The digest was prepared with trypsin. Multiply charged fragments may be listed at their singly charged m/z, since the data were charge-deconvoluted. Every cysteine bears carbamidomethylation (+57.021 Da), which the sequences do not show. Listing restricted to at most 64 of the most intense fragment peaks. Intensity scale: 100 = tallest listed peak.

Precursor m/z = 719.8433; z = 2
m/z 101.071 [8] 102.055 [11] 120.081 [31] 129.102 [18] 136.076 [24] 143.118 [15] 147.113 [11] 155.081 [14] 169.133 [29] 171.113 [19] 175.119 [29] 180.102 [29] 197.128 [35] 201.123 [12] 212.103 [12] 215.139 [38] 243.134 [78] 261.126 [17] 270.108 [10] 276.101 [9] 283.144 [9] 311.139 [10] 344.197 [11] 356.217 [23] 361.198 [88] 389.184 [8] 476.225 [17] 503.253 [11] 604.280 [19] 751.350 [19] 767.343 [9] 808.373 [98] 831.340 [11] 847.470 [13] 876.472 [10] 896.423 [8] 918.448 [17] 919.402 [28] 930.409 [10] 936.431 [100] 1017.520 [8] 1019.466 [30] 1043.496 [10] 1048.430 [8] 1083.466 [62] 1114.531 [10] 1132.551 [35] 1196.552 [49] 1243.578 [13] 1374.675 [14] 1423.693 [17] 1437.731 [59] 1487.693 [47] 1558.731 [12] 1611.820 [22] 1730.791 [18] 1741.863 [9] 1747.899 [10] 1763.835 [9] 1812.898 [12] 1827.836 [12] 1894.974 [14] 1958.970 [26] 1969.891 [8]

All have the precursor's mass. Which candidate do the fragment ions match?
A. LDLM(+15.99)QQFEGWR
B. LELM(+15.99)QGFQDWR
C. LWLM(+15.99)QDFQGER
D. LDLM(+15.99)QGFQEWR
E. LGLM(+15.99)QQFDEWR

Candidate B. A count of matched b and y ions gives 2 for A, 12 for B, 2 for C, 2 for D and 3 for E.

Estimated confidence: confident, 99%
Annotated peaks: y1 = 175.12, y2 = 361.20, y3 = 476.23, y4 = 604.28, y5 = 751.35, y6 = 808.37, y7 = 936.43, y8 = 1083.47, y9 = 1196.55, b2 = 243.13, b3 = 356.22, b4 = 503.25, y7-NH3 = 919.40, y8-CH4SO = 1019.47, y9-CH4SO = 1132.55, a2 = 215.14, LM(+15.99) internal = 261.13, M(+15.99)Q internal = 276.10, LM(+15.99)Q internal = 389.18, Q immonium = 101.07, E immonium = 102.06, F immonium = 120.08